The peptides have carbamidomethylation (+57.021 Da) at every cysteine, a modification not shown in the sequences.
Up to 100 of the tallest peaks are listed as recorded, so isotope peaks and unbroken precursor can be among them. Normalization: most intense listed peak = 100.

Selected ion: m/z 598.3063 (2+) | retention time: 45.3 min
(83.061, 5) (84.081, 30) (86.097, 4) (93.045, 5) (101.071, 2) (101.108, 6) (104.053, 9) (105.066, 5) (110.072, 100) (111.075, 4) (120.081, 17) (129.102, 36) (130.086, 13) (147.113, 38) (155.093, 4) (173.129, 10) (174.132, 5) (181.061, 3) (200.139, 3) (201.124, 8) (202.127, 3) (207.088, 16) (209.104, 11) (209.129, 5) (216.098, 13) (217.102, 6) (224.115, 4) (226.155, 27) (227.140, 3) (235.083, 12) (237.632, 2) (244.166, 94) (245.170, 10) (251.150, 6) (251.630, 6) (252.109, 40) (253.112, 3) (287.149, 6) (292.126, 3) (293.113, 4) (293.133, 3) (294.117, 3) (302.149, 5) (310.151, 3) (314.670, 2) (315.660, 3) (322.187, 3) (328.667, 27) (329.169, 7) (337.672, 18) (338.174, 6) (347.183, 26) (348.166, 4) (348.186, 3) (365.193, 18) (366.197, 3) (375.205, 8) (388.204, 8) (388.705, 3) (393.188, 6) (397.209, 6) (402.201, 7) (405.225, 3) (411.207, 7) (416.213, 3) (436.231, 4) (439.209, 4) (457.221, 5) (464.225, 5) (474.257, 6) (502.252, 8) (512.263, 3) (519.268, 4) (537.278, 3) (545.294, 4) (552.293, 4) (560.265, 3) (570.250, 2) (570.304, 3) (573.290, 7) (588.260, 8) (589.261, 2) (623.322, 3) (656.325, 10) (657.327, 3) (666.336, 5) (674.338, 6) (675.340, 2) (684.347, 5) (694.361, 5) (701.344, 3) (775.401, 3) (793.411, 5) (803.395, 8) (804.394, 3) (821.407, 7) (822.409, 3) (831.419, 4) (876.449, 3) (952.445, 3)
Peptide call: HNLHATFMPK (99%)
Precursor error: +1.0 ppm
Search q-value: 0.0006
Order taken from the database: H1-N2
Interpreted peaks: 84.08 (Imm-K-NH3), 86.10 (Imm-L/I), 101.11 (Imm-K), 104.05 (Imm-M), 110.07 (Imm-H), 111.08 (Imm-H iso1), 120.08 (Imm-F), 129.10 (y1-H2O), 130.09 (y1-NH3), 147.11 (y1), 209.10 (internal HA), 224.12 (a2), 226.16 (y2-H2O), 227.14 (y2-NH3), 235.08 (b2-NH3), 244.17 (y2), 245.17 (y2 iso1), 251.15 (internal LH), 252.11 (b2), 253.11 (b2 iso1), 287.15 (b5++), 310.15 (internal HAT), 322.19 (internal LHA), 328.67 (b6-H2O++), 329.17 (b6-H2O++ iso1), 337.67 (b6++), 338.17 (b6++ iso1), 347.18 (b3-H2O), 348.17 (b3-NH3), 348.19 (b3-H2O iso1), 365.19 (b3), 366.20 (b3 iso1), 375.21 (y3), 402.20 (b7-H2O++), 411.21 (b7++), 416.21 (y7++), 436.23 (internal NLHA), 457.22 (internal HATF), 474.26 (a4), 502.25 (b4), 545.29 (a5), 573.29 (b5), 623.32 (y5), 656.33 (b6-H2O), 657.33 (b6-H2O iso1), 674.34 (b6), 675.34 (b6 iso1), 694.36 (y6), 793.41 (a7), 803.40 (b7-H2O), 804.39 (b7-H2O iso1), 821.41 (b7), 822.41 (b7 iso1), 831.42 (y7), 952.45 (b8)

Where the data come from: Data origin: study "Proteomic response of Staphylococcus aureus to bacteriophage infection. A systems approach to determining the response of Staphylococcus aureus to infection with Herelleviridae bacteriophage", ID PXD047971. Organism of origin: Staphylococcus aureus. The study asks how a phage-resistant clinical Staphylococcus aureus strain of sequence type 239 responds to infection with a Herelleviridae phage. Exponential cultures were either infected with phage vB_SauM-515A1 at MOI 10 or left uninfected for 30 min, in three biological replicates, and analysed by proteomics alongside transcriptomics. Recorded for this sample: strain: SA191REV (sequence type 239); material: cells; medium: LB. Enzyme: trypsin. The instrument was Q Exactive HF.